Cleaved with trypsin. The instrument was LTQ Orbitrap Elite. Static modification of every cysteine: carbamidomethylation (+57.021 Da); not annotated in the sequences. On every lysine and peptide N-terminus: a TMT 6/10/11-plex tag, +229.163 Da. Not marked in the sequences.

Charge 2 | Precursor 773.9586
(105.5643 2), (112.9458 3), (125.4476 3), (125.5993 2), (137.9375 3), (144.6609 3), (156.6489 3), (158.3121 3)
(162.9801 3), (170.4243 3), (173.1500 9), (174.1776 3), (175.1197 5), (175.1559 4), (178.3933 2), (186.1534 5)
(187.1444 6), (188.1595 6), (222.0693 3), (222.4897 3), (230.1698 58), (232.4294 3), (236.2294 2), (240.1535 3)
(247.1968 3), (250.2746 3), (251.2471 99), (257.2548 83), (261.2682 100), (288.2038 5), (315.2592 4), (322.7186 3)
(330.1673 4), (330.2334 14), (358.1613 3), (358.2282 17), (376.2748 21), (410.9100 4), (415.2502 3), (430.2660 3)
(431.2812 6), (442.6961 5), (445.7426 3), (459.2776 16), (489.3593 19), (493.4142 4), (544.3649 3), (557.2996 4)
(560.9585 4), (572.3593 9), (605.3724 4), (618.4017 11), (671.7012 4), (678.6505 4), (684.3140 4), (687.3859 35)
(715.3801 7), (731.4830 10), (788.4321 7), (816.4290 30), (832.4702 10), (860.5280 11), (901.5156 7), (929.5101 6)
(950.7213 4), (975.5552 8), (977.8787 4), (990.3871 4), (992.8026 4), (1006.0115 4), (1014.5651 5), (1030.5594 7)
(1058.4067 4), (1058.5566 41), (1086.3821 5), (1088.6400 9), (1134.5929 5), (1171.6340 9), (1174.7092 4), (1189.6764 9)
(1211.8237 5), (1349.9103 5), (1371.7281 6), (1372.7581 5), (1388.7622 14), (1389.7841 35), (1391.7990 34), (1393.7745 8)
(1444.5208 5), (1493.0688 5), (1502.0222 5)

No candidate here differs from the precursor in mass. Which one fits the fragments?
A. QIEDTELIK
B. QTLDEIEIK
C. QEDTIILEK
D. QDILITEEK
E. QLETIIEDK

B
The b and y ion matches total 9 for A, 16 for B, 8 for C, 4 for D and 4 for E.

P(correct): 99%
Annotation: 230.1698 intact tag, 1058.5566 b7, 687.3859 b4, 816.4290 b5, 376.2748 y1, 489.3593 y2, 358.2282 b1, 459.2776 b2, 330.2334 a1, 618.4017 y3, 860.5280 y5, 731.4830 y4, 572.3593 b3, 1171.6340 b8, 1189.6764 y8, 1088.6400 y7, 975.5552 y6, 901.5156 a6, 788.4321 a5, 1030.5594 a7, 929.5101 b6, 431.2812 a2, 330.1673 internal TLD, 358.1613 internal LDE, 544.3649 a3